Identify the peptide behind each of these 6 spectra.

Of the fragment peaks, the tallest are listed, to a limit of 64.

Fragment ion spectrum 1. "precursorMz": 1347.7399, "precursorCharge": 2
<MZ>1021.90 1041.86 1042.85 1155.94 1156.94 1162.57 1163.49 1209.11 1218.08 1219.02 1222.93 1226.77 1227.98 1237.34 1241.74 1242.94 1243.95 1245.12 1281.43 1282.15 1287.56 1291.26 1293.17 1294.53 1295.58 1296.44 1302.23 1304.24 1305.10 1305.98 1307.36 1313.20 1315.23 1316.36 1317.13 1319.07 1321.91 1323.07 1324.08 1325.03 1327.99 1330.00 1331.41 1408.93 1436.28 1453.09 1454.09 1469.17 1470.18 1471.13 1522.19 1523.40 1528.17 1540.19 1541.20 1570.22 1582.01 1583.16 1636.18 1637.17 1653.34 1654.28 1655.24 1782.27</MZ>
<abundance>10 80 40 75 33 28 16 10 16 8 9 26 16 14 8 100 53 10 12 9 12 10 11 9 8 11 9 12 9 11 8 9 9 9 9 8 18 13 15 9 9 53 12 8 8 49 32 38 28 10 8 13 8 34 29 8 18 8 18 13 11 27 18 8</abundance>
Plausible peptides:
#1 GFQVAPAELEALLISNPSIADAAVVAK (90%)
Annotated peaks:
mz,ion
1242.94,y13
1041.86,y11
1155.94,y12
1243.95,y13 iso1
1453.09,b14
1469.17,y15
1540.19,b15
1156.94,y12 iso1
1454.09,b14 iso1
1541.20,b15 iso1
1470.18,y15 iso1
1654.28,b16
1226.77,b12
1636.18,b16-18 or y17-17
1655.24,b16 iso1
1582.01,y16
1321.91,b13-18
1323.07,b13-18 iso1
1653.34,y17
1583.16,y16 iso1
1782.27,y18
1522.19,b15-18

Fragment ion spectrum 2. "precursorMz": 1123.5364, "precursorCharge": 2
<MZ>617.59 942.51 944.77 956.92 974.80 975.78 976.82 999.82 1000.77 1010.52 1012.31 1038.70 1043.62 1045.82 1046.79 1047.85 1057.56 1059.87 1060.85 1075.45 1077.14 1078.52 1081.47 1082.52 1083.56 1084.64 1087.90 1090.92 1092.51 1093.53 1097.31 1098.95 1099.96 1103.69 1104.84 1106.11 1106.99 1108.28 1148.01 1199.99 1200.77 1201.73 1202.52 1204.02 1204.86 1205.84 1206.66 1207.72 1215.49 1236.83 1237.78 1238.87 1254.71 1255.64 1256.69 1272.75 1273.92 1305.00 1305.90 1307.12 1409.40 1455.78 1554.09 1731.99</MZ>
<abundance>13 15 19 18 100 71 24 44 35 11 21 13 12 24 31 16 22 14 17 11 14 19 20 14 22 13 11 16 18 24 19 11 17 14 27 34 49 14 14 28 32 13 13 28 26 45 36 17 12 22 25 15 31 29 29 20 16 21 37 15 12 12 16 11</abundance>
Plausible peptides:
#1 GNYEETTM[Oxidation]TGTAPLFAAQVTK (90%)
Annotated peaks:
mz,ion
974.80,y9
975.78,y9 iso1
1254.71,b12-18
1204.02,y12
1204.86,y12 iso1
1045.82,y10
1083.56,b10-17
1305.00,y13
1272.75,b12
1273.92,b12 iso1
942.51,b8
1084.64,b10-17 iso1
617.59,y6
1043.62,b9

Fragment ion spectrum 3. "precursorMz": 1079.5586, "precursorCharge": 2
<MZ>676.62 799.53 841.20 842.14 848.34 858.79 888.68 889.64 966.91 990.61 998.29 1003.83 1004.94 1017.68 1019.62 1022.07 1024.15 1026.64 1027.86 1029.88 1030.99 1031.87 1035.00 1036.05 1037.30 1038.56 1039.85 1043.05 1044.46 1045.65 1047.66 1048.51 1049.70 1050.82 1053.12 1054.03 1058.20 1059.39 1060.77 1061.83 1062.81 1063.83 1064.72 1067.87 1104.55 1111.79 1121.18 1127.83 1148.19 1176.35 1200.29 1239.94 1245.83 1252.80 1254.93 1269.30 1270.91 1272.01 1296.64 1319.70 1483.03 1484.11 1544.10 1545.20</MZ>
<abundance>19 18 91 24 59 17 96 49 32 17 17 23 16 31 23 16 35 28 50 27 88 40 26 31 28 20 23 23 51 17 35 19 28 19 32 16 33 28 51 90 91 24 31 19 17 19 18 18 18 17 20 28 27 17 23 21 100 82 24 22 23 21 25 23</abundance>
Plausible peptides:
#1 LITDVGNTVNKDPDIGDLMK (90%)
Annotated peaks:
mz,ion
1270.91,b12
888.68,y8
1272.01,b12 iso1
1027.86,b10
889.64,y8 iso1
966.91,y18(2+)
1245.83,y11
1003.83,y9
1483.03,b14
1484.11,b14 iso1
676.62,y6
858.79,y16(2+)
1252.80,b12-18
1004.94,y9 iso1

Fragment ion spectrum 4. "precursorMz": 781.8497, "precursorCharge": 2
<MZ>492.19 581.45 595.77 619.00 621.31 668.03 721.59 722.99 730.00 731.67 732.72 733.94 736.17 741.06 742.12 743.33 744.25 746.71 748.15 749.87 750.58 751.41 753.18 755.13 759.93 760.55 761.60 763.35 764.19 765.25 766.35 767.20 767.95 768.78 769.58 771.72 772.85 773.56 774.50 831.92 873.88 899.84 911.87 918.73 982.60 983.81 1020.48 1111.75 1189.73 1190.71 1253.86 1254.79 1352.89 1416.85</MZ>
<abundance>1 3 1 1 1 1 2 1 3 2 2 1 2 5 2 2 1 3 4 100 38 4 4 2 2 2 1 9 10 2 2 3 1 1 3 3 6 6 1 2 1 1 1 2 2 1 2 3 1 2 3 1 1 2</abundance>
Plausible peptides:
#1 RYTGNGM[Oxidation]ADEAAYK (90%)
Annotated peaks:
mz,ion
750.58,y7-17
751.41,y7-17 iso1
1253.86,b12
581.45,y5
1111.75,b10
982.60,b9
1416.85,b13
1254.79,b12 iso1

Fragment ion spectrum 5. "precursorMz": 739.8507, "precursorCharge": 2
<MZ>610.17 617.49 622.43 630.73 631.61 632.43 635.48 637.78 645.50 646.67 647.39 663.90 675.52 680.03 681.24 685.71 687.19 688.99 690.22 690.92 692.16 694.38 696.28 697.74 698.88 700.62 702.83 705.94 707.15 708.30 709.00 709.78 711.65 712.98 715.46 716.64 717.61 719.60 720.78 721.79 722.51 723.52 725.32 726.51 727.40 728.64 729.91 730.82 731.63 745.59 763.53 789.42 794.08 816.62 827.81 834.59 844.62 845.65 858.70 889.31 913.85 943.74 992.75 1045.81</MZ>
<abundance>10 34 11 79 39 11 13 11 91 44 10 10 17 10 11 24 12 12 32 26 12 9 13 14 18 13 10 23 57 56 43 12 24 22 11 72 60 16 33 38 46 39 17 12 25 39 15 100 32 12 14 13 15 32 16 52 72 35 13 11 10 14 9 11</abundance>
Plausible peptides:
#1 GETM[Oxidation]TVQAPGSQTR (90%)
Annotated peaks:
mz,ion
730.82,p-18(2+)
645.50,y6
716.64,y7
844.62,y8
834.59,b8
646.67,y6 iso1
845.65,y8 iso1
617.49,b6-18
763.53,b7
943.74,y9
635.48,b6

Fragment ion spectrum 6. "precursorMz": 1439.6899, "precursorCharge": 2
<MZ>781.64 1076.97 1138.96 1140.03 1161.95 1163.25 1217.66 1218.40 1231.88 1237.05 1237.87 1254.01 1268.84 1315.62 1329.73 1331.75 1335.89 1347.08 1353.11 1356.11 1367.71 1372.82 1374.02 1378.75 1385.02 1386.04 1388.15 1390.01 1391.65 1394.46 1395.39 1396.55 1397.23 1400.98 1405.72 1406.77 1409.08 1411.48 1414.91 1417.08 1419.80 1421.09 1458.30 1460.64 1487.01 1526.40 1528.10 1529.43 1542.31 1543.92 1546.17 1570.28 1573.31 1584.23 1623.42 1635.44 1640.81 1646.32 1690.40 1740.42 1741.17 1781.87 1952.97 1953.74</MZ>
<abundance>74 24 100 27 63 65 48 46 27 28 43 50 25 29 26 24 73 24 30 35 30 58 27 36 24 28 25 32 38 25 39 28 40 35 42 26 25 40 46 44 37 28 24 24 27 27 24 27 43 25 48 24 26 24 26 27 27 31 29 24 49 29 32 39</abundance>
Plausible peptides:
#1 SVEQLPMNYGDVEYDPLFPFGYGLK (90%)
Annotated peaks:
mz,ion
1138.96,y10
781.64,y7
1161.95,y20(2+)
1254.01,y11
1741.17,b15
1546.17,y13
1218.40,y21(2+)
1417.08,y12
1237.05,y11-17
1140.03,y10 iso1
1347.08,y23(2+)
1528.10,y13-18

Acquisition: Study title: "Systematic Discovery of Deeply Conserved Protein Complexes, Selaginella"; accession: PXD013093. Organism(s): Selaginella moellendorffii. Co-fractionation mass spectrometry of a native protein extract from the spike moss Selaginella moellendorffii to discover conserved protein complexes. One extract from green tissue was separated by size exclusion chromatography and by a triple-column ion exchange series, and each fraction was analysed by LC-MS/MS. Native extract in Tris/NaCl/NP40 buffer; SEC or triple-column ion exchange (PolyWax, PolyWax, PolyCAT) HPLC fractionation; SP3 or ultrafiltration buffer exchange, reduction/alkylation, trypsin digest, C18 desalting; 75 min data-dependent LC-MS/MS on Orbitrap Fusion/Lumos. Proteins were subjected to digestion with trypsin. The instrument was Orbitrap Fusion Lumos. Fragments were measured at unit resolution, so match them within 0.5 m/z.